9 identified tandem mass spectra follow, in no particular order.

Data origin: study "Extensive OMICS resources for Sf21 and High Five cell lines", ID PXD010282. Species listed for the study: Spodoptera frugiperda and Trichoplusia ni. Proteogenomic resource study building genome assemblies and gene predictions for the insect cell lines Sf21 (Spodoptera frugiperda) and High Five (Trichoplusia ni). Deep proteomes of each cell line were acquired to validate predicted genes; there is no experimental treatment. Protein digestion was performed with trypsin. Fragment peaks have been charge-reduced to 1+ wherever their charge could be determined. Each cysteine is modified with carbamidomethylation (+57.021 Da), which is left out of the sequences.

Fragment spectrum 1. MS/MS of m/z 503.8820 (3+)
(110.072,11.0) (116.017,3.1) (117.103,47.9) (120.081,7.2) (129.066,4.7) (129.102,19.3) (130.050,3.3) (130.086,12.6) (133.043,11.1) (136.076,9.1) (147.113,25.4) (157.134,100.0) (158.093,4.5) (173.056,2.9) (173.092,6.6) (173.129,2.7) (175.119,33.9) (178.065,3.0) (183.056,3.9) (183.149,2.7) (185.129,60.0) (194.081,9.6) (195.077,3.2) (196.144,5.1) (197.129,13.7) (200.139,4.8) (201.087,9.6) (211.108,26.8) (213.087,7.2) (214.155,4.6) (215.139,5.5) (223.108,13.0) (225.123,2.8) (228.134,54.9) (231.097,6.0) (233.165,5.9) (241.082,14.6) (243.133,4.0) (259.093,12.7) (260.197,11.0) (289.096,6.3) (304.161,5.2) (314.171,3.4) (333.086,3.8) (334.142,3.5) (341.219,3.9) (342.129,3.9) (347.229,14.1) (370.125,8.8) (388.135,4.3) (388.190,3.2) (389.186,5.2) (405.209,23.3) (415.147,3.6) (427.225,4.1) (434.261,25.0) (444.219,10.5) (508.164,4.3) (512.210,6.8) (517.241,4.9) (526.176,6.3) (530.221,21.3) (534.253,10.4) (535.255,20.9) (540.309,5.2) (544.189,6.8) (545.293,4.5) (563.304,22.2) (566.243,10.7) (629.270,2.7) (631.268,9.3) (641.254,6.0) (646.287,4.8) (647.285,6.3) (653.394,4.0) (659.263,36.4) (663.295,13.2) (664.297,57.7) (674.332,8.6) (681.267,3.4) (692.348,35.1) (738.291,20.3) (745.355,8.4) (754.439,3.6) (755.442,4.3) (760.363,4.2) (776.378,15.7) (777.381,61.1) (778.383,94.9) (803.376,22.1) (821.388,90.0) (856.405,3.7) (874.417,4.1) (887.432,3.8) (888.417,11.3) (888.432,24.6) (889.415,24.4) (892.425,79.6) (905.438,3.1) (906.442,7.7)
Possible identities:
#1 EREDEIGDCQMK (0.90)
Modified residues: only the fixed ones | Formula: C58H96N18O25S2 | Explained intensity: 12% | Stretches of unproven order: E1-D4, C9-M11
Matched peaks: y1-H2O at 129.102 | y1-NH3 at 130.086 | imm C(cam) at 133.043 | y1 at 147.113 | y3-NH3 at 389.186 | b4-H2O at 512.210 | b4 at 530.221 | y4 at 566.243 | a5 at 631.268 | b5-H2O at 641.254 | b5 at 659.263 | y5 at 681.267 | y6 at 738.291

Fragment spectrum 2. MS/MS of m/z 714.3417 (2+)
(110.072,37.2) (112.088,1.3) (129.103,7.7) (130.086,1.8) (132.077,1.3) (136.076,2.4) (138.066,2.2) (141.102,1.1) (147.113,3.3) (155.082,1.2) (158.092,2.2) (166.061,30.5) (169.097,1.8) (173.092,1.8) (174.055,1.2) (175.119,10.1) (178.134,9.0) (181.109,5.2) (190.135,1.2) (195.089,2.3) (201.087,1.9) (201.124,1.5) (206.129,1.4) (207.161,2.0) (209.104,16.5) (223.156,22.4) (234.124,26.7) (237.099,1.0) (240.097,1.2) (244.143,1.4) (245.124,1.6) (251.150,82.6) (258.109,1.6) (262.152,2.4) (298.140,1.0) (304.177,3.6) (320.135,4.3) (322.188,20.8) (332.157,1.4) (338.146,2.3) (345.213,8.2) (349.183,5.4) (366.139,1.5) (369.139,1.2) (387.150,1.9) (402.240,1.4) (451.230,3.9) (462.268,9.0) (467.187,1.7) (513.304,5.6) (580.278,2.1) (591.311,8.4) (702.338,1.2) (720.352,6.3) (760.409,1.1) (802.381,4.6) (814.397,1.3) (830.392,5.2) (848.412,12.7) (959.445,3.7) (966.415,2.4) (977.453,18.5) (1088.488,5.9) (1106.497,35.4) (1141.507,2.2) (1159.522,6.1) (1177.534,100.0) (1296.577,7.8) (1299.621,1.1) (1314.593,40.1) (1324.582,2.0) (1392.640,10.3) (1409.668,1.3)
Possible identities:
#1 LHAEEQEELSSR (0.99)
Modified residues: none | Formula: C58H94N18O24 | Explained intensity: 77% | Stretches of unproven order: none
Matched peaks: imm H at 110.072 | imm R-NH3 at 112.088 | y1-NH3 at 158.092 | int(AE-CO) at 173.092 | y1 at 175.119 | int(HA-CO) at 181.109 | int(AE) at 201.087 | int(LS) at 201.124 | int(HA) at 209.104 | a2 at 223.156 | int(EQ-H2O) at 240.097 | y2-H2O at 244.143 | y2-NH3 at 245.124 | b2 at 251.150 | int(EQ) at 258.109 | y2 at 262.152 | b3-H2O at 304.177 | int(HAE-H2O) at 320.135 | b3 at 322.188 | y3-NH3 at 332.157 | int(HAE) at 338.146 | y3 at 349.183 | int(EEQ-H2O) at 369.139 | int(EEQ) at 387.150 | b4 at 451.230 | y4 at 462.268 | int(HAEE) at 467.187 | b5 at 580.278 | y5 at 591.311 | y6-H2O at 702.338 | y6 at 720.352 | y7 at 848.412 | y8-H2O at 959.445 | b8 at 966.415 | y8 at 977.453 | y9-H2O at 1088.488 | y9 at 1106.497 | y10-H2O at 1159.522 | y10 at 1177.534 | y11-H2O at 1296.577 | y11 at 1314.593

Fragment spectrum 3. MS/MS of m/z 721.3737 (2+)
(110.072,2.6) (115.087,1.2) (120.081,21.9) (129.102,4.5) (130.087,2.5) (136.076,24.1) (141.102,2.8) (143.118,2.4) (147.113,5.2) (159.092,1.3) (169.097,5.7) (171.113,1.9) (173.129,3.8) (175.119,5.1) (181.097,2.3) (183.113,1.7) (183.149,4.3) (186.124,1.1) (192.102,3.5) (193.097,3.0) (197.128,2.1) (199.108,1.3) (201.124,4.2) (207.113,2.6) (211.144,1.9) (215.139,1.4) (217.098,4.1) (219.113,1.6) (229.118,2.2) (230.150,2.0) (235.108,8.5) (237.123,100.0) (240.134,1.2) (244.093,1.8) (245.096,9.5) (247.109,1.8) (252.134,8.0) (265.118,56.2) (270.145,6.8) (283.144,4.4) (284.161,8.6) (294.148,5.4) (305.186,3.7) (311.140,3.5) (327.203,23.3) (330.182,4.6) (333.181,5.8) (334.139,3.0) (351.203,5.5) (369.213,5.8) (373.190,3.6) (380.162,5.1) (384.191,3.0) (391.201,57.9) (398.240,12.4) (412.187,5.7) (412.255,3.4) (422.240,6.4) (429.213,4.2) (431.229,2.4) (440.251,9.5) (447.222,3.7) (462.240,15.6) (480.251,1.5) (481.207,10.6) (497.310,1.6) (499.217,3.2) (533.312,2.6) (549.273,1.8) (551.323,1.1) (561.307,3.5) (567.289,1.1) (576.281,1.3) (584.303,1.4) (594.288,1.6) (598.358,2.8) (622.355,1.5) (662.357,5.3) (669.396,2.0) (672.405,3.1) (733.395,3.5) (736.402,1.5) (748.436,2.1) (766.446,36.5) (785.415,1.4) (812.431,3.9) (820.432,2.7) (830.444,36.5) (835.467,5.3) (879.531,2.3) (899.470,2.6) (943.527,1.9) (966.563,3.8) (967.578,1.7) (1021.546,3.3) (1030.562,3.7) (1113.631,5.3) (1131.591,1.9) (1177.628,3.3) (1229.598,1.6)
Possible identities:
#1 TYFSLPATVAPM[+15.9949]K (0.99)
Modified residues: oxidation on M12 | Formula: C67H104N14O19S | Explained intensity: 82% | Stretches of unproven order: T1-Y2
Matched peaks: imm F at 120.081 | y1-H2O at 129.102 | y1-NH3 at 130.087 | imm Y at 136.076 | int(PA-CO) at 141.102 | int(VA-CO) at 143.118 | y1 at 147.113 | int(PA) at 169.097 | int(VA) at 171.113 | int(SL-CO) at 173.129 | int(SL-H2O) at 183.113 | int(LP-CO) at 183.149 | int(SL) at 201.124 | int(FS-CO) at 207.113 | int(LP) at 211.144 | int(FS-H2O) at 217.098 | y2-CH4SO at 230.150 | int(FS) at 235.108 | a2 at 237.123 | int(PM[+15.9949]) at 245.096 | b2-H2O at 247.109 | int(PAT-H2O) at 252.134 | b2 at 265.118 | int(PAT) at 270.145 | int(YF-CO) at 283.144 | y2 at 294.148 | int(YF) at 311.140 | y3-CH4SO at 327.203 | int(SLPA) at 369.213 | y3-H2O at 373.190 | a3 at 384.191 | y3 at 391.201 | y4-CH4SO at 398.240 | b3 at 412.187 | int(PATVA) at 440.251 | y4 at 462.240 | b4-H2O at 481.207 | y5-CH4SO at 497.310 | b4 at 499.217 | y5 at 561.307 | b5-H2O at 594.288 | y6-CH4SO at 598.358 | y6 at 662.357 | y7-CH4SO at 669.396 | y7 at 733.395 | y8-CH4SO at 766.446 | y8-H2O at 812.431 | y8 at 830.444 | y9-CH4SO at 879.531 | y9 at 943.527 | y10-CH4SO at 966.563 | y10 at 1030.562 | y11-CH4SO at 1113.631 | y11 at 1177.628

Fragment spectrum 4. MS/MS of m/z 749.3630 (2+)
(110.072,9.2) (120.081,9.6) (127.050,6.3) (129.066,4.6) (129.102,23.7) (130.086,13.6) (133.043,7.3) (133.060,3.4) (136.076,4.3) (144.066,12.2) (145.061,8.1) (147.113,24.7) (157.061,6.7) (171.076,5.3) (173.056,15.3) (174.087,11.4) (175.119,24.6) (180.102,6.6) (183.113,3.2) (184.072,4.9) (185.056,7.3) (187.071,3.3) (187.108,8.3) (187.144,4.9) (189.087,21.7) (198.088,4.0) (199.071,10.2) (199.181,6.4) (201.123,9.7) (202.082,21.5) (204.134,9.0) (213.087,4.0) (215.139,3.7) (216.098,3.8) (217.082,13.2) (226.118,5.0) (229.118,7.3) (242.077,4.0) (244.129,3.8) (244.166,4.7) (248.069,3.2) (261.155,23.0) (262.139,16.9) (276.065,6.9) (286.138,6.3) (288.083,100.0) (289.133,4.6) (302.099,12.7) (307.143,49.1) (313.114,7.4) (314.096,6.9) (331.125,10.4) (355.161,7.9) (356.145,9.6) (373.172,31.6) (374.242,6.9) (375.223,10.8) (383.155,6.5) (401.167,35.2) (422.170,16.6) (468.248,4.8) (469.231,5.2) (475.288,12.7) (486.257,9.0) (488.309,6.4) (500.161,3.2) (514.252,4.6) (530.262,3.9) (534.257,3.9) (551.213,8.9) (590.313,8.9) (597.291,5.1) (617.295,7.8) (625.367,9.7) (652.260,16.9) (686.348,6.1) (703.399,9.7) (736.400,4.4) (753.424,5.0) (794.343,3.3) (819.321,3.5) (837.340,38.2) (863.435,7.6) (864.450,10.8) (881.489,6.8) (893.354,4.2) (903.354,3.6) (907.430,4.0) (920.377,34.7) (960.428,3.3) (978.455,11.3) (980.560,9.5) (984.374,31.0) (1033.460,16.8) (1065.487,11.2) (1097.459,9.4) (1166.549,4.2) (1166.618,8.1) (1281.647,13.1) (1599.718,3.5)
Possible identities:
#1 DTDGEVQQHLLDK (0.99)
Modified residues: none | Formula: C62H100N18O25 | Explained intensity: 21% | Stretches of unproven order: D1-T2, G4-E5
Matched peaks: imm H at 110.072 | y1-H2O at 129.102 | y1-NH3 at 130.086 | y1 at 147.113 | a2 at 189.087 | b2-H2O at 199.071 | b2 at 217.082 | y2-H2O at 244.129 | y2 at 262.139 | b3-H2O at 314.096 | y3 at 375.223 | y4 at 488.309 | b5-H2O at 500.161 | y5 at 625.367 | y6-NH3 at 736.400 | y6 at 753.424 | y7-NH3 at 864.450 | y7 at 881.489 | y8 at 980.560 | y10 at 1166.618 | y11 at 1281.647

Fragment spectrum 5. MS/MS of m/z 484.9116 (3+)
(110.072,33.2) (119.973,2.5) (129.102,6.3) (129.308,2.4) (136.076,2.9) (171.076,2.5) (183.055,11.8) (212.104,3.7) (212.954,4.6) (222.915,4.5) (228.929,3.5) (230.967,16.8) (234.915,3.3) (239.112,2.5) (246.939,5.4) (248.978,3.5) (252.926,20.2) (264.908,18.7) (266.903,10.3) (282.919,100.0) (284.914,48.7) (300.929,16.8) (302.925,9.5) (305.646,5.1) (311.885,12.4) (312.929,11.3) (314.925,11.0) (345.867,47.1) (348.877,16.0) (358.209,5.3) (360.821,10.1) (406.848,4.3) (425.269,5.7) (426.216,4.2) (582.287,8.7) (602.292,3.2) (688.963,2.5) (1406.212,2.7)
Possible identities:
#1 HHTPHLQPM[+15.9949]PNK (0.85)
#2 something else (0.15)
Modified residues: oxidation on M9 | Formula: C63H97N21O17S | Explained intensity: 12% | Stretches of unproven order: H1-H5, L6-Q7, P8-M9, P10-K12
Matched peaks: imm H at 110.072 | y1-H2O at 129.102 | b5++ at 305.646 | y3 at 358.209 | b7++ at 426.216 | y5 at 602.292

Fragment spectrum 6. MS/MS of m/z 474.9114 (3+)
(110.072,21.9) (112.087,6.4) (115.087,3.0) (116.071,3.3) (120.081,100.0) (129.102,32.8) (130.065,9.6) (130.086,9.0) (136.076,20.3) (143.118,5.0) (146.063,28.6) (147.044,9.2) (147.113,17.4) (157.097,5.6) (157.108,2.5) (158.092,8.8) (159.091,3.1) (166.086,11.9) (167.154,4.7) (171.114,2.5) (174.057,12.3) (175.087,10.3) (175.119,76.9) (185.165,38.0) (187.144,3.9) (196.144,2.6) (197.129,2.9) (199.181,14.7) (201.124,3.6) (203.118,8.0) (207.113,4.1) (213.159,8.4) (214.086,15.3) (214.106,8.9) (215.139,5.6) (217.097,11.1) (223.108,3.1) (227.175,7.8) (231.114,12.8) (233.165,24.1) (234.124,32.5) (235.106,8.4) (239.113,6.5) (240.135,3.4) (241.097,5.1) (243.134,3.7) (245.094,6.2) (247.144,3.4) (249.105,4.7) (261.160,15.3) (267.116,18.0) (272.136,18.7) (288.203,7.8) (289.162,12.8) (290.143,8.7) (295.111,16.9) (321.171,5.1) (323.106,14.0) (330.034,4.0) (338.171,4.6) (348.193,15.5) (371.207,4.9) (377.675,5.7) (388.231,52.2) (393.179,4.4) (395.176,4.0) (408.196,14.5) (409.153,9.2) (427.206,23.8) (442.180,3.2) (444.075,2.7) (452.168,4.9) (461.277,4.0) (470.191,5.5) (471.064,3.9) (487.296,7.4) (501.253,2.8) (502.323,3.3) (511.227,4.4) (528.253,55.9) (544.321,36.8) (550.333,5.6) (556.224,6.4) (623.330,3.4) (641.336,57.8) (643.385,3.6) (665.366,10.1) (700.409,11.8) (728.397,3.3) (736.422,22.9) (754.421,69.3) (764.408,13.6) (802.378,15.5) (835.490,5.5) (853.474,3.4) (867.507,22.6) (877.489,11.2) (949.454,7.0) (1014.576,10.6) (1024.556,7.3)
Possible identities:
#1 NFM[+15.9949]FIIITHDR (0.99)
Modified residues: oxidation on M3 | Formula: C65H99N17O17S | Explained intensity: 52% | Stretches of unproven order: N1-M3
Matched peaks: imm H at 110.072 | imm R-NH3 at 112.087 | imm F at 120.081 | y1-H2O at 157.108 | y1-NH3 at 158.092 | y1 at 175.119 | int(IT-CO) at 187.144 | int(IT-H2O) at 197.129 | int(II-CO) at 199.181 | y3++ at 214.106 | int(IT) at 215.139 | int(II) at 227.175 | int(FI-CO) at 233.165 | a2 at 234.124 | int(TH) at 239.113 | b2-NH3 at 245.094 | int(FI) at 261.160 | int(FM[+15.9949]-CO) at 267.116 | y2-H2O at 272.136 | y2 at 290.143 | int(FM[+15.9949]) at 295.111 | y5++ at 321.171 | int(M[+15.9949]FI) at 408.196 | b3 at 409.153 | y3 at 427.206 | int(FM[+15.9949]F) at 442.180 | y4-NH3 at 511.227 | y4 at 528.253 | b4 at 556.224 | y5-H2O at 623.330 | y5 at 641.336 | y6 at 754.421 | y7 at 867.507 | y8 at 1014.576

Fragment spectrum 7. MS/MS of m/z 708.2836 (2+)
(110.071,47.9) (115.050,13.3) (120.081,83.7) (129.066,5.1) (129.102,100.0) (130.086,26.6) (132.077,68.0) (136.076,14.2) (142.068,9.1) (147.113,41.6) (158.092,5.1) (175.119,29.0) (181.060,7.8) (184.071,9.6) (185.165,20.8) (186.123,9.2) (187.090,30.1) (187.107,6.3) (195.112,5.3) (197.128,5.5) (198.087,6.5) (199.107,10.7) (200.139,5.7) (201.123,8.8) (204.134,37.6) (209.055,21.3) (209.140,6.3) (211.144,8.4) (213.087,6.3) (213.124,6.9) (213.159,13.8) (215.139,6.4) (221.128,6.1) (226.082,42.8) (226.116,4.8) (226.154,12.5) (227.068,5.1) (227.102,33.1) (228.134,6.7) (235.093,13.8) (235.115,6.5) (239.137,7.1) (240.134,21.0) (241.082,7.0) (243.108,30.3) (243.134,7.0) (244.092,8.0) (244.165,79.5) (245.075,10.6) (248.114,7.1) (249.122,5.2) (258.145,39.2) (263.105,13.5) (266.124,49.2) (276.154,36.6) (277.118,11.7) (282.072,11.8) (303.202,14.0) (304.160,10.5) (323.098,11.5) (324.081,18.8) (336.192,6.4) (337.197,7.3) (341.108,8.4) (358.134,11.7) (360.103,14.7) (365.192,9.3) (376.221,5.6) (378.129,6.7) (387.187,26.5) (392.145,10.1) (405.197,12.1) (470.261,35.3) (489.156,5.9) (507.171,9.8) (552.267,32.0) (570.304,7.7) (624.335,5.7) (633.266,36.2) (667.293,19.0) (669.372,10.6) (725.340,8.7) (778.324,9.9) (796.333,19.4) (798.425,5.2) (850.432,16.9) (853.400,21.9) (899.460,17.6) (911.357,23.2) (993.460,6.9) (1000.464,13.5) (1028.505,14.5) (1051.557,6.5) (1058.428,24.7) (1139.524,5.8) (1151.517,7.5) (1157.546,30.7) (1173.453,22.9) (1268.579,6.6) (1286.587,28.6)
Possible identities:
#1 NQDFDEDFEEK (0.99)
Modified residues: none | Formula: C60H82N14O26 | Explained intensity: 37% | Stretches of unproven order: N1-Q2
Matched peaks: imm F at 120.081 | y1-H2O at 129.102 | y1-NH3 at 130.086 | y1 at 147.113 | b2-NH3 at 226.082 | b2 at 243.108 | y2-H2O at 258.145 | y2 at 276.154 | b3-NH3 at 341.108 | b3 at 358.134 | int(DED) at 360.103 | int(DFD) at 378.129 | y3-H2O at 387.187 | int(FDE) at 392.145 | y3 at 405.197 | int(DFDE) at 507.171 | y4 at 552.267 | y5 at 667.293 | y6-H2O at 778.324 | y6 at 796.333 | y7 at 911.357 | y8 at 1058.428 | y9 at 1173.453

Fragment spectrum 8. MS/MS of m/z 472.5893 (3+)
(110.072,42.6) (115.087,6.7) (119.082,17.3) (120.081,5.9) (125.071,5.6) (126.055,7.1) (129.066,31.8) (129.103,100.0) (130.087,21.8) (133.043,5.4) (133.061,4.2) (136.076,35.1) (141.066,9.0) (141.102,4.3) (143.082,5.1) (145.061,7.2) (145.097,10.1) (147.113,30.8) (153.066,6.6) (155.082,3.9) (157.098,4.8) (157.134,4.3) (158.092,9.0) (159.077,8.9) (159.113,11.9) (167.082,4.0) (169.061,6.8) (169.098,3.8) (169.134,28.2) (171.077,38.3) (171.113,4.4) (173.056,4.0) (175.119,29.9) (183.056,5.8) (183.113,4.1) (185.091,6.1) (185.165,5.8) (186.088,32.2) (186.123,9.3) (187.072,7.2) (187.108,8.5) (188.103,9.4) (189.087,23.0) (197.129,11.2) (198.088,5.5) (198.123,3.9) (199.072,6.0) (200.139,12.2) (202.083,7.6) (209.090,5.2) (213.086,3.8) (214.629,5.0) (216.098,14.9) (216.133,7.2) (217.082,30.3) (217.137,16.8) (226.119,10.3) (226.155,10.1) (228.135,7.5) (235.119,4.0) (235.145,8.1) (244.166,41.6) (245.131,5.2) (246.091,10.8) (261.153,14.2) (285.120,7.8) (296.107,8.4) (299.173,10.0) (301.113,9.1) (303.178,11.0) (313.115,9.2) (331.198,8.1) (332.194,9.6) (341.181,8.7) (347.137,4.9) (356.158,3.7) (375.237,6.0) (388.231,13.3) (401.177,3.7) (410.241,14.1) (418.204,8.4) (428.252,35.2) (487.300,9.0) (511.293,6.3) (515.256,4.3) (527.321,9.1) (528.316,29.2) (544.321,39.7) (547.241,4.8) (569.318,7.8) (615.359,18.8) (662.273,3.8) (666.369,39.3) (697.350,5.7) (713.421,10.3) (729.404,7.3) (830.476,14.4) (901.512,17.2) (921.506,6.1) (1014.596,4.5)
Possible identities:
#1 TDANLASSKPVANK (0.99)
Modified residues: none | Formula: C59H102N18O22 | Explained intensity: 23% | Stretches of unproven order: T1-D2, A3-N4, S7-K9, A12-N13
Matched peaks: y1-H2O at 129.103 | y1-NH3 at 130.087 | y1 at 147.113 | a2 at 189.087 | b2-H2O at 199.072 | y4++ at 216.133 | b2 at 217.082 | y3 at 332.194 | y5-NH3 at 511.293 | y5 at 528.316 | y8 at 830.476 | y9 at 901.512 | y10 at 1014.596

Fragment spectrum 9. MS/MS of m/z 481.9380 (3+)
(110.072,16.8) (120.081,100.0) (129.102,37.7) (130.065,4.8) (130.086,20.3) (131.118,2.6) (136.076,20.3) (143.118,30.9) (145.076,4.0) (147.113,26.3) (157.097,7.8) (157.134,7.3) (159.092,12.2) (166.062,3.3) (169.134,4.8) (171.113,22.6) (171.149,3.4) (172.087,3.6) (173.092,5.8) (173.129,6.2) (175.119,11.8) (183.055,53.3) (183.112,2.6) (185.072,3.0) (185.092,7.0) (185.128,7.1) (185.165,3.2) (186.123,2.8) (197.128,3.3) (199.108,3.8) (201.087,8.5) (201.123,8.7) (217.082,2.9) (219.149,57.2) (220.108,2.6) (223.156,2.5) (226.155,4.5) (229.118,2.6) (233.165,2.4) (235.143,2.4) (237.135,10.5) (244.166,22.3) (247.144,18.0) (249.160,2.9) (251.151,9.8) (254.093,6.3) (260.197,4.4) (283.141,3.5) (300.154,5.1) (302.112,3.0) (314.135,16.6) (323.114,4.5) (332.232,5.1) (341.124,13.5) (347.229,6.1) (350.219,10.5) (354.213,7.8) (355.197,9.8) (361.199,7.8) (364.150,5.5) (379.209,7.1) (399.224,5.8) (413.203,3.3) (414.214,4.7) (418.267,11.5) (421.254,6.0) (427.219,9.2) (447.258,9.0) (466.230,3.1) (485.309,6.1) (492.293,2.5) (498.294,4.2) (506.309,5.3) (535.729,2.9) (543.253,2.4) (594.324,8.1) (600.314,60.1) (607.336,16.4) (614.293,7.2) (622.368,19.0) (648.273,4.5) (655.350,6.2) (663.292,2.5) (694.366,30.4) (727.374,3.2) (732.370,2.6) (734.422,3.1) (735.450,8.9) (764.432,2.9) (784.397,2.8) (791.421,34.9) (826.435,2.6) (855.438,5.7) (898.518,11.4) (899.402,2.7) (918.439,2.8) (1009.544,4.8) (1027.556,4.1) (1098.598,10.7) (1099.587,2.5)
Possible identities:
#1 VFVAEYLHIQPK (0.99)
Modified residues: none | Formula: C70H106N16O17 | Explained intensity: 41% | Stretches of unproven order: V1-F2, I9-Q10
Matched peaks: imm H at 110.072 | imm F at 120.081 | y1-H2O at 129.102 | y1-NH3 at 130.086 | imm Y at 136.076 | y1 at 147.113 | a2 at 219.149 | y2-H2O at 226.155 | y2 at 244.166 | b2 at 247.144 | int(VAE) at 300.154 | y3-H2O at 354.213 | y3-NH3 at 355.197 | int(AEY) at 364.150 | int(HIQ) at 379.209 | int(YLH) at 414.214 | y4 at 485.309 | int(LHIQ) at 492.293 | int(EYLH) at 543.253 | y5 at 622.368 | y6 at 735.450 | y7 at 898.518 | y8-H2O at 1009.544 | y8 at 1027.556 | y9 at 1098.598